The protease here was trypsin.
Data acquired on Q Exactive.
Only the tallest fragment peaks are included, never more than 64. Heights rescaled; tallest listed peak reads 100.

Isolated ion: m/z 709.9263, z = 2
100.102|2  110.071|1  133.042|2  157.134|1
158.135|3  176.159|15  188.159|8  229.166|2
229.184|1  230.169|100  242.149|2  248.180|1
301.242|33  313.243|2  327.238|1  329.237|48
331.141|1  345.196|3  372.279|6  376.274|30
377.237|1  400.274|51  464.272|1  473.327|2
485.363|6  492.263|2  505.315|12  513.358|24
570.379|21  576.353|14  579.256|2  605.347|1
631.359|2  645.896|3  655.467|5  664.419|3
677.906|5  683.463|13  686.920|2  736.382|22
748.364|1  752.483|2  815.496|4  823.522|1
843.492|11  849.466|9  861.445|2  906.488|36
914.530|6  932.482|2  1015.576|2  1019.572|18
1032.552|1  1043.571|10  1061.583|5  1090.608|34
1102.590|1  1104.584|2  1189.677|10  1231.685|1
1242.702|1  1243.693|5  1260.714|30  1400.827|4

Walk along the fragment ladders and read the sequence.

From precursor m/z 709.9263 and charge 2+, the neutral mass comes to 1417.838 Da.

y-ion series, C-terminus onward, starting at 19.018 (water plus a proton):
y1 376.274: +357.256 = K(+229.16)
y2 505.315: +129.041 = E
y3 576.353: +71.038 = A
y4 736.382: +160.029 = C(+57.02)
y5 849.466: +113.084 = L/I
y6 906.488: +57.022 = G
y7 1019.572: +113.084 = L/I
y8 1090.608: +71.036 = A
Difference between MH+ and the last y ion: 328.24 = V with the terminal +229.16

b ions: N-terminus first, starting mass one proton (1.007):
b1 329.237: +328.230 = V with the terminal +229.16
b2 400.274: +71.037 = A
b3 513.358: +113.084 = L/I
b4 570.379: +57.021 = G
b5 683.463: +113.084 = L/I
b6 843.492: +160.029 = C(+57.02)
b7 914.530: +71.038 = A
b8 1043.571: +129.041 = E
From the last b ion to the whole peptide (MH+, less water): 357.26 = K(+229.16)

Matched to [+229.1629]-VALGLC[+57.0215]AEK[+229.1629], 1417.837 Da calc. The masses do not tell L from I, so that choice is not read from the ladders.

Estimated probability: 0.99
Ions assigned: 376.274 y1 | 505.315 y2 | 576.353 y3 | 736.382 y4 | 849.466 y5 | 906.488 y6 | 1019.572 y7 | 1090.608 y8 | 329.237 b1 | 400.274 b2 | 513.358 b3 | 570.379 b4 | 683.463 b5 | 843.492 b6 | 914.530 b7 | 1043.571 b8 | 301.242 a1 | 372.279 a2 | 485.363 a3 | 655.467 a5 | 815.496 a6 | 1015.576 a8 | 242.149 internal ALG | 331.141 internal GLC[+57.0215] | 133.042 imm(C(cam)) | 230.169 whole tag